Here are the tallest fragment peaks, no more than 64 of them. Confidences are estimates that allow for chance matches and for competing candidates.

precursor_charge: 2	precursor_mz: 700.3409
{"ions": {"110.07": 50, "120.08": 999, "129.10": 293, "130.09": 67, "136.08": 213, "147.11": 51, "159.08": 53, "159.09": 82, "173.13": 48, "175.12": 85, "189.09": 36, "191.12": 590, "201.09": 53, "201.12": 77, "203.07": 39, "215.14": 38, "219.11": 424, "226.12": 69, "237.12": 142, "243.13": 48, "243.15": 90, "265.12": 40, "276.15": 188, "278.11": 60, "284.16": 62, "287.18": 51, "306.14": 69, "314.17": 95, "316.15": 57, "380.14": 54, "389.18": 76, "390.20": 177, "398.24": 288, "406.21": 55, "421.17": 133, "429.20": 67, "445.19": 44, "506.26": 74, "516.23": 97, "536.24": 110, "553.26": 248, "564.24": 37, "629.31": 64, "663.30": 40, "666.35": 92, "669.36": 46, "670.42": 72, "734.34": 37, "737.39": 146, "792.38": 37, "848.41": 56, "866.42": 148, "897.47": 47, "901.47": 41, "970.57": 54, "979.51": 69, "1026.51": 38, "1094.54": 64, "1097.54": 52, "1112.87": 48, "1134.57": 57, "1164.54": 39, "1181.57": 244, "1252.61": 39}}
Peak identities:
| m/z | ion |
|---|---|
| 120.08 | immonium F |
| 136.08 | immonium Y |
| 159.08 | int AS |
| 191.12 | a2 |
| 201.09 | int EA |
| 203.07 | int SD |
| 215.14 | int IE-CO |
| 219.11 | b2 |
| 243.13 | int IE |
| 243.15 | int NK |
| 276.15 | y2 |
| 278.11 | int YN |
| 306.14 | b3 |
| 314.17 | int IEA |
| 316.15 | int SDI |
| 390.20 | y3 |
| 406.21 | int YNK |
| 421.17 | b4 |
| 429.20 | int DIEA |
| 445.19 | int SDIE |
| 536.24 | y4-NH3 |
| 553.26 | y4 |
| 663.30 | b6 |
| 666.35 | y5 |
| 734.34 | b7 |
| 737.39 | y6 |
| 848.41 | y7-H2O |
| 866.42 | y7 |
| 979.51 | y8 |
| 1094.54 | y9 |
| 1164.54 | y10-NH3 |
| 1181.57 | y10 |
Best candidate: FASDIEAIYNKE [firm]
Mods: none | Precursor error: +0.4 ppm | Share of listed intensity explained: 67% | Backbone bonds with an ion: 9 of 11 | From protein: Long-chain-fatty-acid--CoA ligase FadD15 (fadD15, O53521)

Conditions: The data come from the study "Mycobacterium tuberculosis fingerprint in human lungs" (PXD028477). Organisms in this study: Homo sapiens and Mycobacterium tuberculosis H37Rv. Experimental condition: material: exhaled breath condensate; extract: total protein, trypsin digest. Digested with trypsin. The spectra were recorded on Q Exactive HF-X.